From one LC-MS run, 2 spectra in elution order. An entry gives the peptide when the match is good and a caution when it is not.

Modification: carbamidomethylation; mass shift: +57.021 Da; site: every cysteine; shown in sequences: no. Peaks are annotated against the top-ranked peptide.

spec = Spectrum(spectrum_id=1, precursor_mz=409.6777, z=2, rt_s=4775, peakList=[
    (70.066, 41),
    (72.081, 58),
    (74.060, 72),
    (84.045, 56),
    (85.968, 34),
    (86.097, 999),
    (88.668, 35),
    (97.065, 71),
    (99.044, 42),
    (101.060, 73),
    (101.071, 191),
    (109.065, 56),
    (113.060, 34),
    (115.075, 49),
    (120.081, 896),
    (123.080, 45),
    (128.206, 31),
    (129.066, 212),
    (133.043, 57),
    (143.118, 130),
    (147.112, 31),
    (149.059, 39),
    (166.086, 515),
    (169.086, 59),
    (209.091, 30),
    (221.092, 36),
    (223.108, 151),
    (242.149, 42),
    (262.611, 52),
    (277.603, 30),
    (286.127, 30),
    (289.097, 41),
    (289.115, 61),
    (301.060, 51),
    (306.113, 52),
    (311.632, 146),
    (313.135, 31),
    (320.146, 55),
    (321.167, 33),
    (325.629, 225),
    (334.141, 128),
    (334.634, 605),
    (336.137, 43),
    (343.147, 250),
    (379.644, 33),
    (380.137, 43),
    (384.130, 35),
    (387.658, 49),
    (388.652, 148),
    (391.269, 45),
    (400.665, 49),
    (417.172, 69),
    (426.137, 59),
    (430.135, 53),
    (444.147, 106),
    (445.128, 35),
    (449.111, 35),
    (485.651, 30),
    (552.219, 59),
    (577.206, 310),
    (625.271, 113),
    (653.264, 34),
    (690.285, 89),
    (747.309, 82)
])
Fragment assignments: imm P (70.07) | a2 (101.07) | b2 (129.07) | imm C(cam) (133.04) | y1 (147.11) | b3 (289.10) | y6 (690.29) | y7 (747.31)
ID: AGCDNPGK 35%

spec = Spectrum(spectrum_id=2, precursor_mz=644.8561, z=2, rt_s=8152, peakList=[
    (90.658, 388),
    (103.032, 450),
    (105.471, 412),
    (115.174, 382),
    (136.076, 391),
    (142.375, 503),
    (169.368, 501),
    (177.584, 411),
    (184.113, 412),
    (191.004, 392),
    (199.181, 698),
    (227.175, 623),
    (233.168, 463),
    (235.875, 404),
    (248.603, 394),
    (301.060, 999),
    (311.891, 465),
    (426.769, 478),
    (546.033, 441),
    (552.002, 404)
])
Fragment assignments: no assignments
ID: no reliable match

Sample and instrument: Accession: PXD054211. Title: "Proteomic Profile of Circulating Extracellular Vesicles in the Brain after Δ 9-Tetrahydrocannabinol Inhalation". Sample from Rattus norvegicus. The digestion used trypsin. What were the spectra measured on? Q Exactive HF-X.